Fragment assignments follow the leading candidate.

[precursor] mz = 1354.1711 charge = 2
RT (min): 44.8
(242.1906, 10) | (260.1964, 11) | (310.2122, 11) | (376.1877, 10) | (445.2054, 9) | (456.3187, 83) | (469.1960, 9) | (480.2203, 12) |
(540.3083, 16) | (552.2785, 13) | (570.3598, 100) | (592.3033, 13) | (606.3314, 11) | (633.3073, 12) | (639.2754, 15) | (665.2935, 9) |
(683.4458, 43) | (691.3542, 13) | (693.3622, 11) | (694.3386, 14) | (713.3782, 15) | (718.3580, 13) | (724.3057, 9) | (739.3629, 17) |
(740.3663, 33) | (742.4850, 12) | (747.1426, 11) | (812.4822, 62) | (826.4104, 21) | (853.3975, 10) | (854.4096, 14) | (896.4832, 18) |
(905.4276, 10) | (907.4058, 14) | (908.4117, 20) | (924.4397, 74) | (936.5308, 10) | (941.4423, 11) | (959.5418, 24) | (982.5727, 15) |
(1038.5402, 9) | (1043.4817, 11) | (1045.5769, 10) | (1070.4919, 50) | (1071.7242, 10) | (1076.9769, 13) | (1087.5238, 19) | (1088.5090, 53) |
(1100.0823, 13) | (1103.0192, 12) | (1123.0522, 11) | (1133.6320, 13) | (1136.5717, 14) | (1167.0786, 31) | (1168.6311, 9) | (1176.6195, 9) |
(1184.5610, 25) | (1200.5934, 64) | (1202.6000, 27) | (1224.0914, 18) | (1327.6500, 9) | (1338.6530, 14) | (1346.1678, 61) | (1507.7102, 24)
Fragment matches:
* 260.1964 = y2+
* 456.3187 = y4+
* 570.3598 = y5+
* 683.4458 = y6+
* 812.4822 = y7+
* 959.5418 = y8+
* 1224.0914 = y22++
* 376.1877 = b3+
* 310.2122 = PVL internal
Candidate: FIDALYNAYIGSDASM(+15.99)FEINPVLK (confidence 90%)
Modifications: oxidation on M16; Bonds covered: 8 of 23; From protein: Succinate--CoA ligase [ADP-forming] subunit beta (sucC, A0AAC9CYZ6); Location: 219-242; Order taken from the database: F1-I2, A4-M16, P21-V22, L23-K24

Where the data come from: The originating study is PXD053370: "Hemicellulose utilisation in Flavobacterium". Biological source: Flavobacterium sp. F52. Conditions of this sample: material: whole cells; medium: minimal A medium with glucose. Enzyme: trypsin. Instrument of acquisition: Orbitrap Fusion.